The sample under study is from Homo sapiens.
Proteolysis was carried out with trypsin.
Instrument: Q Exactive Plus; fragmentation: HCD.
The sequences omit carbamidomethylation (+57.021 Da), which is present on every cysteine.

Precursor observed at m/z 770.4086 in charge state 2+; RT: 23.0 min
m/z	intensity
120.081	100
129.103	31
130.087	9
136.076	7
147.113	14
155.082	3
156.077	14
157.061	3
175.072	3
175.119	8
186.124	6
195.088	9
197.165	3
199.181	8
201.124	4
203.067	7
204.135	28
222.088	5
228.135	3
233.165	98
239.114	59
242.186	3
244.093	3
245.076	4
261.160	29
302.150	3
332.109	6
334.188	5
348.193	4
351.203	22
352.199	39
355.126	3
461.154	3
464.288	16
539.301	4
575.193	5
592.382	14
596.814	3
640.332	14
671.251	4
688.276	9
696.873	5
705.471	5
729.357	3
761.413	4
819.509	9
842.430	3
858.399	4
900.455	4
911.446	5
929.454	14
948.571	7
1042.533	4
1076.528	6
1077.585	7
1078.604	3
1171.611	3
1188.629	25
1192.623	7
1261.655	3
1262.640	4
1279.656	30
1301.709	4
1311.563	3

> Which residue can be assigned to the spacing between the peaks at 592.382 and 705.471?
Difference 113.089, in line with leucine or isoleucine (L/I) (residue mass 113.084).

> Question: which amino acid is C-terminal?
That is lysine (K).

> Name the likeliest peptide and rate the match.
1. FLSDEENLKLFGK	almost certain

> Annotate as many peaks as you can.
  120.081 immonium F
  129.103 y(1)-H2O
  130.087 y(1)-NH3
  147.113 y(1)
  175.072 internal SD-CO
  186.124 y(2)-H2O
  201.124 internal LS
  203.067 internal SD
  204.135 y(2)
  228.135 internal NL
  233.165 a(2)
  242.186 internal LK
  244.093 internal EN
  245.076 internal DE
  261.160 b(2)
  332.109 internal SDE
  348.193 b(3)
  351.203 y(3)
  461.154 internal SDEE
  464.288 y(4)
  539.301 y(9) 2+
  592.382 y(5)
  596.814 y(10) 2+
  640.332 y(11) 2+
  696.873 y(12) 2+
  705.471 y(6)
  819.509 y(7)
  1076.528 b(9)
  1077.585 y(9)
  1171.611 b(10)-H2O
  1192.623 y(10)
  1261.655 y(11)-H2O
  1279.656 y(11)